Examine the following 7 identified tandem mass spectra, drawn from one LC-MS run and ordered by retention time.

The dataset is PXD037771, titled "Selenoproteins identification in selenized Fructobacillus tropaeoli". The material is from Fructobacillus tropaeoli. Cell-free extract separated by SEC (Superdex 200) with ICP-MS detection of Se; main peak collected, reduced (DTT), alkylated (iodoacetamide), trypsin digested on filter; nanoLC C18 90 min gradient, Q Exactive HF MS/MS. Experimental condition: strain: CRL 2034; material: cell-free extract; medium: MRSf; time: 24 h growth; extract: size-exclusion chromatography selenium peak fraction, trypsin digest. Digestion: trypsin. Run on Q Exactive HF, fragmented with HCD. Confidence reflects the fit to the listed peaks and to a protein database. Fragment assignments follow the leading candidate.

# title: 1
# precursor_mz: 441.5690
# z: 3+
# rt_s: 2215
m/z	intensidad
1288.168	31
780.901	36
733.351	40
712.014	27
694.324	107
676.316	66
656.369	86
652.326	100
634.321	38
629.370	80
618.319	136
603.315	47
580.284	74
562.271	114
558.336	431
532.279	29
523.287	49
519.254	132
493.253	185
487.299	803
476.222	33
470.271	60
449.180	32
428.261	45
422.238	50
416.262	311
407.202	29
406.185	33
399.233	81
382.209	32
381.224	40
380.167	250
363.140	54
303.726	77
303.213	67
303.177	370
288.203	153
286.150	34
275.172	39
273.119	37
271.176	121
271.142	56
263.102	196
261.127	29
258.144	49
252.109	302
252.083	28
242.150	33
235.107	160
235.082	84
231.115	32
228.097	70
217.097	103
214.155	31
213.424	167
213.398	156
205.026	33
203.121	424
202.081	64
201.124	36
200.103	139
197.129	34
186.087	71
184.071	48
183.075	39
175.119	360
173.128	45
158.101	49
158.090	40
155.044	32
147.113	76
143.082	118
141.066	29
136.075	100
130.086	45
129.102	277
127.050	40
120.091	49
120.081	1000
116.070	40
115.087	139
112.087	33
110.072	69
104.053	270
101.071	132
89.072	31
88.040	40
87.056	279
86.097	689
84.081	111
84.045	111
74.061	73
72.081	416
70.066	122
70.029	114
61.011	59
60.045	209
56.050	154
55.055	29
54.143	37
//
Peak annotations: 175.12 = y1 +R; 288.20 = y2 +I; 416.26 = y3 +Q; 487.30 = y4 +A; 558.34 = y5 +A; 629.37 = y6 +A; 252.11 = b2 +NH; 380.17 = b3 +Q; 493.25 = b4 +L; 580.28 = b5 +S; 694.32 = b6 +N; 158.09 = y1-NH3; 271.18 = y2-NH3; 399.23 = y3-NH3; 470.27 = y4-NH3; 235.08 = b2-NH3; 363.14 = b3-NH3; 476.22 = b4-NH3; 562.27 = b5-H2O; 676.32 = b6-H2O; 87.06 = a1; 271.14 = int(AAQ); 273.12 = int(SNA); 60.05 = Imm-S; 84.05 = Imm-Q-NH3; 86.10 = Imm-L/I; 101.07 = Imm-Q; 110.07 = Imm-H; 112.09 = Imm-R-NH3
Rank 1: NHQLSNAAAQIR, 99%
Share of listed intensity explained: 43% | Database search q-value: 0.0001 | Order not fixed by the main ion series: N1-H2

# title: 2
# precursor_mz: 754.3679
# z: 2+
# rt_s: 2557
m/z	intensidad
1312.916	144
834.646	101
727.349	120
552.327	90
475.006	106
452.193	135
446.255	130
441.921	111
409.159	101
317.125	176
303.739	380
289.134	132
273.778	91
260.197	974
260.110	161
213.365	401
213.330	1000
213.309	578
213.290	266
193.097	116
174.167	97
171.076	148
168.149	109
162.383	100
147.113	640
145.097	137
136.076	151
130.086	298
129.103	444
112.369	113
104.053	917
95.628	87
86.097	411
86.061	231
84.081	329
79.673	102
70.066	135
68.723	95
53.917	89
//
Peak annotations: 147.11 = y1 +K; 260.20 = y2 +L; 446.26 = y4 +AD; 260.11 = b3 +AGM; 317.13 = b4 +G; 129.10 = y1-H2O; 130.09 = y1-NH3; 289.13 = a4; 84.08 = Imm-K-NH3; 86.10 = Imm-L/I; 104.05 = Imm-M; 136.08 = Imm-Y
Rank 1: AGMGYTGSHTVADLK, 90%
Share of listed intensity explained: 48% | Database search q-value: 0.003 | Order not fixed by the main ion series: A1-M3, Y5-V11, A12-D13

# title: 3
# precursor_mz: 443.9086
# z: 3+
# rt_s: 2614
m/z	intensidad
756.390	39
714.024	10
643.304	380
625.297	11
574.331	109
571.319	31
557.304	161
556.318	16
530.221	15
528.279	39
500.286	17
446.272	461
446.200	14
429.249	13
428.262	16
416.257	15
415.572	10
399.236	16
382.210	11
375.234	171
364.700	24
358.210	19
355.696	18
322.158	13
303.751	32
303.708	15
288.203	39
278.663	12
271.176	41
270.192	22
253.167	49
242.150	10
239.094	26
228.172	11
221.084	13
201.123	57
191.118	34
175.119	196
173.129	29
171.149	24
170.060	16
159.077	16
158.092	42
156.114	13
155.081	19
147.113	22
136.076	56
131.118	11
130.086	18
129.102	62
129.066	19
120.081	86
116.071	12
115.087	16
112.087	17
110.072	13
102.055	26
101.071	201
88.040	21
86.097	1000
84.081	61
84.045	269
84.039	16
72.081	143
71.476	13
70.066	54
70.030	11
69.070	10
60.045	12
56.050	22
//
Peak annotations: 175.12 = y1 +R; 288.20 = y2 +L; 375.23 = y3 +S; 446.27 = y4 +A; 574.33 = y5 +Q; 270.19 = b2 +IR; 399.24 = b3 +E; 528.28 = b4 +E; 643.30 = b5 +D; 322.16 = b5^2+; 756.39 = b6 +L; 158.09 = y1-NH3; 271.18 = y2-NH3; 358.21 = y3-NH3; 428.26 = y4-H2O; 429.25 = y4-NH3; 556.32 = y5-H2O; 557.30 = y5-NH3; 278.66 = y5-H2O^2+; 253.17 = b2-NH3; 382.21 = b3-NH3; 191.12 = b3-H2O^2+; 625.30 = b5-H2O; 500.29 = a4; 159.08 = int(AS); 173.13 = int(SL-CO); 201.12 = int(SL); 242.15 = int(LQ); 530.22 = int(REED); 60.05 = Imm-S; 84.05 = Imm-E-H2O; 86.10 = Imm-L/I; 88.04 = Imm-D; 101.07 = Imm-Q; 102.06 = Imm-E; 112.09 = Imm-R-NH3
Rank 1: IREEDLQASLR, 99%
Share of listed intensity explained: 79% | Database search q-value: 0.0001 | Order not fixed by the main ion series: I1-R2

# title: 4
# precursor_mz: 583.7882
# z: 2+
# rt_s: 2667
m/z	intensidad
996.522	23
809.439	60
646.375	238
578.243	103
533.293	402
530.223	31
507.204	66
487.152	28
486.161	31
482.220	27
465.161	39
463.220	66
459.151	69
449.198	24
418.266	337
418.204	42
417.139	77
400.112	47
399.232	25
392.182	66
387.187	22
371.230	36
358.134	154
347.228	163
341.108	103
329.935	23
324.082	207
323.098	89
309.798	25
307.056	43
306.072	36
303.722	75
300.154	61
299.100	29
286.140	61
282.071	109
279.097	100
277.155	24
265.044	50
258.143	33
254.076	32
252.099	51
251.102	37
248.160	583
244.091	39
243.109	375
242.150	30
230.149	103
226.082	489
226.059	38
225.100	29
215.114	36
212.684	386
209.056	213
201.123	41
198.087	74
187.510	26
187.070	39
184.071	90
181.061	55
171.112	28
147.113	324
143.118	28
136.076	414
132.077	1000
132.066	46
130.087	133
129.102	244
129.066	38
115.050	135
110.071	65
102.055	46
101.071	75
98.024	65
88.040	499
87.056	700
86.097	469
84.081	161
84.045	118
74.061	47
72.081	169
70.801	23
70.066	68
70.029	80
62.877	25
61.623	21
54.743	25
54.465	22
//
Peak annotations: 147.11 = y1 +K; 248.16 = y2 +T; 347.23 = y3 +V; 418.27 = y4 +A; 533.29 = y5 +D; 646.38 = y6 +I; 809.44 = y7 +Y; 243.11 = b2 +NQ; 358.13 = b3 +D; 129.10 = y1-H2O; 130.09 = y1-NH3; 230.15 = y2-H2O; 258.14 = y5-H2O^2+; 225.10 = b2-H2O; 226.08 = b2-NH3; 341.11 = b3-NH3; 87.06 = a1; 215.11 = a2; 143.12 = int(AV-CO); 171.11 = int(AV); 187.07 = int(DA); 201.12 = int(VT); 244.09 = int(QD); 251.10 = int(DY-CO); 277.16 = int(YI); 279.10 = int(DY); 286.14 = int(DAV); 300.15 = int(IDA); 387.19 = int(DAVT); 392.18 = int(DYI); 463.22 = int(YIDA); 72.08 = Imm-V; 74.06 = Imm-T; 84.05 = Imm-Q-NH3; 84.08 = Imm-K-NH3; 86.10 = Imm-L/I; 88.04 = Imm-D; 101.07 = Imm-Q; 136.08 = Imm-Y
Rank 1: NQDYIDAVTK, 99%
Share of listed intensity explained: 64% | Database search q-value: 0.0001 | Order not fixed by the main ion series: N1-Q2

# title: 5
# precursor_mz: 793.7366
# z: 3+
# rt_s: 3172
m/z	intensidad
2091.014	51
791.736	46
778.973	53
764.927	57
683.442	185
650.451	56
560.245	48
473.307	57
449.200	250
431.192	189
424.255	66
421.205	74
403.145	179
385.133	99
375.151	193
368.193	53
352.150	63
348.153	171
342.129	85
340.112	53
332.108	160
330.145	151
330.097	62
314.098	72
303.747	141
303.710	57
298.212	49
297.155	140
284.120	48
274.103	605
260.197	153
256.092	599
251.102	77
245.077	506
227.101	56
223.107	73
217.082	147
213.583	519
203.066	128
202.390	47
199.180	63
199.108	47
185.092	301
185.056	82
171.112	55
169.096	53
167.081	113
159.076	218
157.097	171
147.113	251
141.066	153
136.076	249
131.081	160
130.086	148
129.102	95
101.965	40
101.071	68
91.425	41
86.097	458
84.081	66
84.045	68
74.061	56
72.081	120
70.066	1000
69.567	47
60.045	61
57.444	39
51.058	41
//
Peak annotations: 147.11 = y1 +K; 74.06 = y1^2+; 260.20 = y2 +I; 473.31 = y4 +NV; 683.44 = y6 +PL; 764.93 = y14^2+; 159.08 = b2 +AS; 274.10 = b3 +D; 403.15 = b4 +E; 129.10 = y1-H2O; 130.09 = y1-NH3; 141.07 = b2-H2O; 256.09 = b3-H2O; 385.13 = b4-H2O; 131.08 = a2; 375.15 = a4; 157.10 = int(PS-CO); 167.08 = int(PS-H2O); 169.10 = int(PA); 171.11 = int(TP-CO); 185.06 = int(SD-H2O); 185.09 = int(PS); 199.11 = int(TP); 203.07 = int(SD); 217.08 = int(DE-CO); 223.11 = int(SY-CO); 227.10 = int(EP); 245.08 = int(DE); 251.10 = int(SY); 297.16 = int(PAQ); 314.10 = int(SDE-H2O); 330.15 = int(PSY-H2O); 332.11 = int(SDE); 342.13 = int(DEP); 348.15 = int(PSY); 352.15 = int(SYT); 368.19 = int(PAQA); 424.26 = int(PLNV); 449.20 = int(PSYT); 60.05 = Imm-S; 70.07 = Imm-P; 72.08 = Imm-V; 84.05 = Imm-E-H2O; 84.08 = Imm-K-NH3; 86.10 = Imm-L/I; 101.07 = Imm-Q; 136.08 = Imm-Y
Rank 1: ASDEPSYTPAQANLNHPLNVIK, 90%
Share of listed intensity explained: 83% | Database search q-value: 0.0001 | Order not fixed by the main ion series: A1-S2, P5-T8, P9-H16, P17-L18, N19-V20

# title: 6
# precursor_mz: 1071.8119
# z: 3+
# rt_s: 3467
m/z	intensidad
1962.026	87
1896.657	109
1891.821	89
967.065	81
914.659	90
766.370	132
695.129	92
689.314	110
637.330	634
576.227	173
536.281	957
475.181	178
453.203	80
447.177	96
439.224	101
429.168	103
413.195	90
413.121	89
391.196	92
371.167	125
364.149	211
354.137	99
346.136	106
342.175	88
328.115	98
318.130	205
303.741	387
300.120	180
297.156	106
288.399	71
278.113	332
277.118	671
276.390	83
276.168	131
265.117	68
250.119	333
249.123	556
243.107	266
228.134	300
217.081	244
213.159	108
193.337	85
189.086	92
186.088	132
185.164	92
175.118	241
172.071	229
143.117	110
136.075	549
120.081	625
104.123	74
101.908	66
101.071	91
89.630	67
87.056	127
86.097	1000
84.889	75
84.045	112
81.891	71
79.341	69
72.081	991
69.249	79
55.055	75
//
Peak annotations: 175.12 = y1 +R; 276.17 = y2 +T; 439.22 = y3 +Y; 536.28 = y4 +P; 637.33 = y5 +T; 766.37 = y6 +E; 277.12 = b2 +FE; 364.15 = b3 +S; 346.14 = b3-H2O; 475.18 = b4-H2O; 576.23 = b5-H2O; 689.31 = b6-H2O; 249.12 = a2; 172.07 = int(GN); 185.16 = int(VI-CO); 186.09 = int(QG); 189.09 = int(ES-CO); 213.16 = int(VI); 217.08 = int(ES); 228.13 = int(IN); 243.11 = int(GNA); 250.12 = int(NY-CO); 265.12 = int(YT); 278.11 = int(NY); 300.12 = int(SET-H2O); 318.13 = int(SET); 342.18 = int(GNAV); 371.17 = int(QGNA); 391.20 = int(INY); 72.08 = Imm-V; 84.05 = Imm-E-H2O; 86.10 = Imm-L/I; 87.06 = Imm-N; 101.07 = Imm-Q; 120.08 = Imm-F; 136.08 = Imm-Y
Rank 1: FESETIDSDNYQGNAVINYTDAETPYTR, 90%
Share of listed intensity explained: 80% | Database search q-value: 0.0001 | Order not fixed by the main ion series: F1-E2, E4-A22

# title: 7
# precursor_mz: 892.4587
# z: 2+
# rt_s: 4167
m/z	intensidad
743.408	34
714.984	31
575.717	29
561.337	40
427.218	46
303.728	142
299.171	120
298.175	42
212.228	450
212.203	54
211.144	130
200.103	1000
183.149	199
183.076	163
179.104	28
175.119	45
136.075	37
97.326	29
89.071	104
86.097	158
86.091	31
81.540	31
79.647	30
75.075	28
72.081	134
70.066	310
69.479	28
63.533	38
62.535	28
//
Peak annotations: 175.12 = y1 +R; 561.34 = y5; 200.10 = b2 +AQ; 299.17 = b3 +V; 183.08 = b2-NH3; 183.15 = int(PL-CO); 211.14 = int(PL); 298.18 = int(PLS); 427.22 = int(PLSE); 70.07 = Imm-P; 72.08 = Imm-V; 86.10 = Imm-L/I; 136.08 = Imm-Y
Rank 1: AQVPLSEMFGYATTLR, 90%
Share of listed intensity explained: 69% | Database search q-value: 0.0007 | Order not fixed by the main ion series: A1-Q2, P4-Y11, A12-L15